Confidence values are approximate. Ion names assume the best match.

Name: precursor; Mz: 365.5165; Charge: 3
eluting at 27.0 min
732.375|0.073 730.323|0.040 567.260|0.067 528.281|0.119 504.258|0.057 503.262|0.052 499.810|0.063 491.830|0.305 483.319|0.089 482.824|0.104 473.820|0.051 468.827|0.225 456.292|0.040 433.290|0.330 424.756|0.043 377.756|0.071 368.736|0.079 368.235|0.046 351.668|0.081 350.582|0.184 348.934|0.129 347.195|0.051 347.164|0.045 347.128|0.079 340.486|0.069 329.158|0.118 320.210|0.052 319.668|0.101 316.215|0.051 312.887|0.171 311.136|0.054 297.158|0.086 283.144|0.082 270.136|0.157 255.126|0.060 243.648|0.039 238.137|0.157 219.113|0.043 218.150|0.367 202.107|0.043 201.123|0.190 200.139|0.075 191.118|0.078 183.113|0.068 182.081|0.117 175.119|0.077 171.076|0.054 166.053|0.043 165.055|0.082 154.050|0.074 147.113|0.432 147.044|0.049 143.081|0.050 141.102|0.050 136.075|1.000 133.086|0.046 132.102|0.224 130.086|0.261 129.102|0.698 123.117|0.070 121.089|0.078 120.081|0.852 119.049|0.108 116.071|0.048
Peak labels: y1 (147.11), y2 (218.15), y3++ (183.11), y4 (528.28), y6 (732.38), y8++ (504.26), b5 (567.26), b6 (730.32), y1-H2O (129.10), y1-NH3 (130.09), y2-H2O (200.14), y2-NH3 (201.12), b2-CH4SO (171.08), b5-CH4SO (503.26), imm(F) (120.08), imm(Y) (136.08)
Sequence: SM[+15.9949]KGFYFAK - 99%
Mods: oxidation on M2
Molecular formula: C52H75N11O13S
Calculated monoisotopic mass: 1093.5267 Da
Error: +0.9 ppm
Residues the ladder does not order: M2-K3, G4-F5

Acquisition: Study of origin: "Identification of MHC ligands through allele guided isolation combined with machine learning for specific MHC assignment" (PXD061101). Derived from Homo sapiens. The peptides were not produced by a protease digestion step. Fragmentation by HCD; spectra measured on Q Exactive.